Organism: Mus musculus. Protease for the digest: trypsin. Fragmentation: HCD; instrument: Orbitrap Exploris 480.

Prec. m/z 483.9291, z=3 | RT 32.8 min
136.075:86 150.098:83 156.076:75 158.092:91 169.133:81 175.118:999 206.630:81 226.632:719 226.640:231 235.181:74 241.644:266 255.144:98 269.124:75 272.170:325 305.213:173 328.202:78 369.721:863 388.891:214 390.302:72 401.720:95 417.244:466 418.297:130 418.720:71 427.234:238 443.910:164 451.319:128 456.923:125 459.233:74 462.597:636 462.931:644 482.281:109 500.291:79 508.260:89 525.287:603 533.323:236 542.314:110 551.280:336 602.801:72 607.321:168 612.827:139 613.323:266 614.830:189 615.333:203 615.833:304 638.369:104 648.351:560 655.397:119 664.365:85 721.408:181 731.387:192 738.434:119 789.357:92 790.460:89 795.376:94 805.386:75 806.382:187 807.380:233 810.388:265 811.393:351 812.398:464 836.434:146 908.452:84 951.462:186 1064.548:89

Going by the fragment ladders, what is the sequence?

Neutral mass 1448.765 Da (precursor m/z 483.9291, 3+).

From the C-terminus, the y series, with water plus one proton (19.018) as its origin:
y1 175.118: +156.100 = R
y2 272.170: +97.052 = P
y4 542.314: +270.144 = tentatively N + R, order unknown
y5 655.397: +113.083 = L/I
Last y -> MH+ (whole peptide): 794.38 = a gap that this step does not resolve

b series, read from the N-terminus, starting from a proton (1.007):
b1 418.297: +417.290 = L/I with the terminal +304.21
b2 533.323: +115.026 = D
b3 648.351: +115.028 = D

b 648.351 plus y 655.397 differs from the neutral mass plus two protons by 147.03 = M(+15.99)

Reading, N- to C-terminus: [+304.2071]-LDDM[+15.9949]L<gap 270.144>PR (unresolved stretches are given as masses). Mass does not tell L from I, so L stands for either.

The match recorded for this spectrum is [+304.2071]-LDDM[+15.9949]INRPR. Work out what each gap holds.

NR accounts for the 270.144 gap (calc. 270.144).
Calculated mass 1448.773 Da; observed 1448.765 Da.

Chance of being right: 99%
Annotation: y1 at 175.118, y6-64^2 at 369.721, prec-64^3 iso1 at 462.931, prec-64^3 at 462.597, y4-17 at 525.287, b3 at 648.351, y2 at 272.170, y7-64^2 at 427.234, b2 at 533.323, b4-64 at 731.387, cleaved tag at 305.213, b1 at 418.297, y5 at 655.397, y6-64 at 738.434, y4 at 542.314, y5-17 at 638.369, y2-17 at 255.144, y6^2 at 401.720, y1-17 at 158.092, y5^2 at 328.202, y7^2 at 459.233, a1 at 390.302